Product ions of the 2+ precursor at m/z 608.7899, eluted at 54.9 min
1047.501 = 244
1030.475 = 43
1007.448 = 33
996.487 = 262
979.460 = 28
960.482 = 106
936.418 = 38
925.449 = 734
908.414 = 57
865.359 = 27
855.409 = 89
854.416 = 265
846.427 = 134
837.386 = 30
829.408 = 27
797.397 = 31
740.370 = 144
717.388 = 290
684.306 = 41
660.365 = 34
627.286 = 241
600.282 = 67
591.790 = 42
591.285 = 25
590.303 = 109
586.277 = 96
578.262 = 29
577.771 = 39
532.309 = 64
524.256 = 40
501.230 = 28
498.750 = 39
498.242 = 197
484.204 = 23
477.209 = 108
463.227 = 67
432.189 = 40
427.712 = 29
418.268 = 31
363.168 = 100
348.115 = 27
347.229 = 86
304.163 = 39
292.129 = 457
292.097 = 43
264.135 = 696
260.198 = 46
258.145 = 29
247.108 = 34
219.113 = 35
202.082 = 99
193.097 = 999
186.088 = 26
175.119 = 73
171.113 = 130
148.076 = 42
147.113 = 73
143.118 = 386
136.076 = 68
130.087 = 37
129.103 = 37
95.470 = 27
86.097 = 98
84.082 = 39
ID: (+57.02)-YAANIEGHER
How sure: 0.75
Observed mass: 1215.565 Da
Marked peaks: 193.097 (a1+), 925.449 (y8+), 264.135 (a2+), 292.129 (b2+), 854.416 (y7+), 996.487 (y9+), 627.286 (y5+), 498.242 (y4+), 740.370 (y6+), 477.209 (b4+), 363.168 (b3+), 86.097 (imm. L/I), 175.119 (y1+), 136.076 (imm. Y), 463.227 (y8++), 600.282 (parent-NH3++), 908.414 (y8-NH3+), 304.163 (y2+), 498.750 (y9++), 837.386 (y7-NH3+), 427.712 (y7++), 979.460 (y9-NH3+), 186.088 (internal AN)

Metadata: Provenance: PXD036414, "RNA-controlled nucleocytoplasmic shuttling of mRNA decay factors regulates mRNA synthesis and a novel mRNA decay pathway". Organism: Saccharomyces cerevisiae. The sample: treatment: anti-FLAG pull-down (bait Xrn1-FLAG); extract: SDS-PAGE in-gel tryptic digest. Protein digestion was performed with trypsin. Data were collected with HCD fragmentation on Q Exactive.